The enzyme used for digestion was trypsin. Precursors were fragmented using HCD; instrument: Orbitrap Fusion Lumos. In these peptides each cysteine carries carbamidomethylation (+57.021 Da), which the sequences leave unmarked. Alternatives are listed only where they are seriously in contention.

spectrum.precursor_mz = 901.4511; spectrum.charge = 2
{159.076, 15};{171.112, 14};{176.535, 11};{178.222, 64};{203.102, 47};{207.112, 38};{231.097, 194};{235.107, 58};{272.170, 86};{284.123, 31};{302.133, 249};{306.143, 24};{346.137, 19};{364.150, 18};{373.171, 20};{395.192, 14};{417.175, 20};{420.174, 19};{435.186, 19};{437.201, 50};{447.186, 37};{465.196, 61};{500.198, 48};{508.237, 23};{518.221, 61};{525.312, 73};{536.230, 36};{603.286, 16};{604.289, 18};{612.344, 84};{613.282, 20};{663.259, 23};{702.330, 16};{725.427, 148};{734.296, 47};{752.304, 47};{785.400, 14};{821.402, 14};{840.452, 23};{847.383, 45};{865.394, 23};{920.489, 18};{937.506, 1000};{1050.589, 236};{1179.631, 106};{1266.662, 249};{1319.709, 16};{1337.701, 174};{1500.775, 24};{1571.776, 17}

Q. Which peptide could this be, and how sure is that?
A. TEAYASELPDLSGPVPR (0.99)

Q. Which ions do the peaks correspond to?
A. y9 at 937.506, y12 at 1266.662, b3 at 302.133, y10 at 1050.589, b2 at 231.097, y13 at 1337.701, y7 at 725.427, y11 at 1179.631, y2 at 272.170, y6 at 612.344, y5 at 525.312, b4 at 465.196, b5-H2O at 518.221, AY internal at 235.107, a4 at 437.201, b7 at 752.304, a2 at 203.102, b7-H2O at 734.296, b8-H2O at 847.383, AY-CO internal at 207.112, b4-H2O at 447.186, b5 at 536.230, b3-H2O at 284.123, AYA internal at 306.143, y14 at 1500.775, b8 at 865.394, a5 at 508.237, y8 at 840.452, DLSG internal at 373.171, EAYA internal at 435.186, EAY-H2O internal at 346.137, EAY internal at 364.150, AS internal at 159.076

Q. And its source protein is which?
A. DUF3566 domain-containing protein (MSMEG_0007, A0QNE2), residues 94 to 110.